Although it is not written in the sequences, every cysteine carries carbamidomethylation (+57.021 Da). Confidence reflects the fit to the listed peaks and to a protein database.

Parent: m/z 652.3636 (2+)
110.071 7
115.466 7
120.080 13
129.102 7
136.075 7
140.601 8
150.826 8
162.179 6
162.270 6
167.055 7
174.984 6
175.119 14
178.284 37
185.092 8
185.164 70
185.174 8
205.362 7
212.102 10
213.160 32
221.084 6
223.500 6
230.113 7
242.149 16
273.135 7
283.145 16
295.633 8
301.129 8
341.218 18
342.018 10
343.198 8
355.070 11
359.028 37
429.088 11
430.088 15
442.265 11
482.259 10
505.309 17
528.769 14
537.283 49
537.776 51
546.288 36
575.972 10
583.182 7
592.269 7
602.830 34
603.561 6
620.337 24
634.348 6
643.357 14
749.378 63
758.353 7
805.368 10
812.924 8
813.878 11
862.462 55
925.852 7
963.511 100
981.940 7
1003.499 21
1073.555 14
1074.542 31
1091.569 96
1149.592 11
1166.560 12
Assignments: [(175.119, "y1"), (505.309, "y4"), (620.337, "y5"), (749.378, "y6"), (862.462, "y7"), (963.511, "y8"), (482.259, "y8++"), (1091.569, "y9"), (546.288, "y9++"), (602.830, "y10++"), (213.160, "b2"), (341.218, "b3"), (442.265, "b4"), (1073.555, "y9-H2O"), (1074.542, "y9-NH3"), (537.283, "y9-H2O++"), (537.776, "y9-NH3++"), (185.164, "a2"), (643.357, "precursor-H2O++"), (212.102, "internal-QT-H2O"), (230.113, "internal-QT"), (242.149, "internal-IQ"), (343.198, "internal-IQT")]
Sequence: VIQTLEDTTKR (near certain)
Molecular formula: C55H98N16O20; Monoisotopic mass: 1302.7143 Da; Intensity explained: 65%; Bond coverage: 8 of 10; Source protein: TBC1 domain family member 9 (TBC1D9, Q6ZT07); Location: 800-810; Precursor neutral mass: 1302.713 Da; Residues the ladder does not order: T8-K10

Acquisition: The sample is from Homo sapiens. Experimental condition: strain: U2OS; material: cells; genotype: overexpression of TMEM55B-GFP; extract: GFP immunoprecipitation, gel bands. Proteins were subjected to digestion with trypsin. Data were collected with HCD fragmentation on Orbitrap Fusion Lumos.